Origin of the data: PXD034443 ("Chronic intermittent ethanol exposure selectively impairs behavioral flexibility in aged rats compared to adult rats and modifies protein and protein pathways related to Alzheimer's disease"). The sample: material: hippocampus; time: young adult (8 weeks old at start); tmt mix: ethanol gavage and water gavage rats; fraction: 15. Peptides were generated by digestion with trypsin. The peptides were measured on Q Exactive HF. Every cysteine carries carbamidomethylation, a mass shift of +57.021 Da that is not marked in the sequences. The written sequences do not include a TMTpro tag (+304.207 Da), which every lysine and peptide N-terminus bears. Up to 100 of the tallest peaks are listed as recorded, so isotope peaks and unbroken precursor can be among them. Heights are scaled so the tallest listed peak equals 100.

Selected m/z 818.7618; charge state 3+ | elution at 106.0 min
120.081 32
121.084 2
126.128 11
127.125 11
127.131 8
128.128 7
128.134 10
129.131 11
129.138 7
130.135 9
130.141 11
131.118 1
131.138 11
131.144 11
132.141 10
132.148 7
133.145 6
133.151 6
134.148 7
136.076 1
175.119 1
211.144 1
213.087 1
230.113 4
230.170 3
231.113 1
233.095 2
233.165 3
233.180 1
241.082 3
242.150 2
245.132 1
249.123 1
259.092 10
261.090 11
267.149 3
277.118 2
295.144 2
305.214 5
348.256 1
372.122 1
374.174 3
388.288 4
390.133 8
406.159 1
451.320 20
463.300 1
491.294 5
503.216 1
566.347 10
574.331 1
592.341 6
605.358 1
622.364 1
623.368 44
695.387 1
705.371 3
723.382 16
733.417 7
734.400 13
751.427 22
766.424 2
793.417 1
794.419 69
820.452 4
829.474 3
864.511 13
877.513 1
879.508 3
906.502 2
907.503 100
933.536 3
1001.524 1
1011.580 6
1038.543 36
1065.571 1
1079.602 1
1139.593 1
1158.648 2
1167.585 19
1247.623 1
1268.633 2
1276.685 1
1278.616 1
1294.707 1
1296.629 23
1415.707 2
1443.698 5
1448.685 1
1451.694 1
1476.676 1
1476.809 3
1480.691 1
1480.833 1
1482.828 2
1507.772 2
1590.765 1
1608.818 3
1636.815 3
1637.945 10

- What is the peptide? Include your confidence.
  WTMALMEEFFLQGDK, 0.99

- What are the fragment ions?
  120.081 immonium F
121.084 immonium F isotope
126.128 tag reporter
127.125 tag reporter
127.131 tag reporter
128.128 tag reporter
128.134 tag reporter
129.131 tag reporter
129.138 tag reporter
130.135 tag reporter
130.141 tag reporter
131.138 tag reporter
131.144 tag reporter
132.141 tag reporter
132.148 tag reporter
133.145 tag reporter
133.151 tag reporter
134.148 tag reporter
233.095 int TM
241.082 int EE-H2O
242.150 int LQ
245.132 int LM
249.123 int EF-CO
259.092 int EE
261.090 int ME
267.149 int FF-CO
277.118 int EF
295.144 int FF
305.214 tag ion
372.122 int MEE-H2O
374.174 int LME
390.133 int MEE
406.159 int EEF
451.320 y1
463.300 a1
491.294 b1
503.216 int LMEE
566.347 y2
574.331 b2-H2O
592.341 b2
605.358 y3-H2O
623.368 y3
695.387 a3
705.371 b3-H2O
723.382 b3
733.417 y4-H2O
734.400 y4-NH3
751.427 y4
766.424 a4
794.419 b4
864.511 y5
879.508 a5
907.503 b5
1011.580 y6
1038.543 b6
1139.593 a7
1158.648 y7
1167.585 b7
1268.633 a8
1278.616 b8-H2O
1296.629 b8
1415.707 a9
1443.698 b9
1590.765 b10

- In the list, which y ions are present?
  y1, y2, y3, y4, y5, y6 and y7.

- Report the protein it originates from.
  Phosphodiesterase (Pde1a, A0A8I5Y792), residues 403 to 417.